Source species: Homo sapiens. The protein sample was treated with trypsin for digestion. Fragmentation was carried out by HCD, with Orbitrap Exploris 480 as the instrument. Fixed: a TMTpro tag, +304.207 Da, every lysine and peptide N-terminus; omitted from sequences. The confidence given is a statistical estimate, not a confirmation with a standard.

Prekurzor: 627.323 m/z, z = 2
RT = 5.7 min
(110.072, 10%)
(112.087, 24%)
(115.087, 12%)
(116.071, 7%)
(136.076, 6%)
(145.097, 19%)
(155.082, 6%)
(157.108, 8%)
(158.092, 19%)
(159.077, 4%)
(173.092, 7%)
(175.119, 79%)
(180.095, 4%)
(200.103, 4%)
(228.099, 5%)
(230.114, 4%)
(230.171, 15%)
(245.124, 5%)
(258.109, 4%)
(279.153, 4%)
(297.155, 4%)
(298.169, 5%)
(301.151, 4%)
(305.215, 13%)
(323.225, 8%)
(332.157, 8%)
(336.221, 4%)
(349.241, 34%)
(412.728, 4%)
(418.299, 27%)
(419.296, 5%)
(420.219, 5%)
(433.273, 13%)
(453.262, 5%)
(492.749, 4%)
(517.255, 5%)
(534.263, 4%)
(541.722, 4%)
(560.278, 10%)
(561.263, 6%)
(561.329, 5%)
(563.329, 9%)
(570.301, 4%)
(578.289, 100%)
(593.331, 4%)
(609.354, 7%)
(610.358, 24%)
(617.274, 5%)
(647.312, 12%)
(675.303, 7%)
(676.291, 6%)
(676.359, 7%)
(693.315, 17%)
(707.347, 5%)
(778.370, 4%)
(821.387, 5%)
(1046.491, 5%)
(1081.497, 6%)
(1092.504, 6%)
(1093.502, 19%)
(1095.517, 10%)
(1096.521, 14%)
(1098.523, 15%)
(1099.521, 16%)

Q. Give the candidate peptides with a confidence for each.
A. QQN[Deamidated]GTASSR
Probability: 0.99

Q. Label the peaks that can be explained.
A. y(6) = 578.289 | y(1) = 175.119 | imm R-NH3 = 112.087 | y(1)-NH3 = 158.092 | y(7) = 693.315 | b(1) = 433.273 | whole tag = 305.215 | y(6)-H2O = 560.278 | y(3)-NH3 = 332.157 | y(1)-H2O = 157.108 | y(7)-H2O = 675.303 | b(3) = 676.359 | y(7)-NH3 = 676.291 | y(6)-NH3 = 561.263 | y(4) = 420.219 | b(2) = 561.329 | y(2)-NH3 = 245.124 | internal-GTA = 230.114

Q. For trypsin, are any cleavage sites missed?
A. No site was missed.

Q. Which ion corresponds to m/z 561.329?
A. Ion b(2) is the peak at m/z 561.329: the first 2 residues (QQ), charge 1+.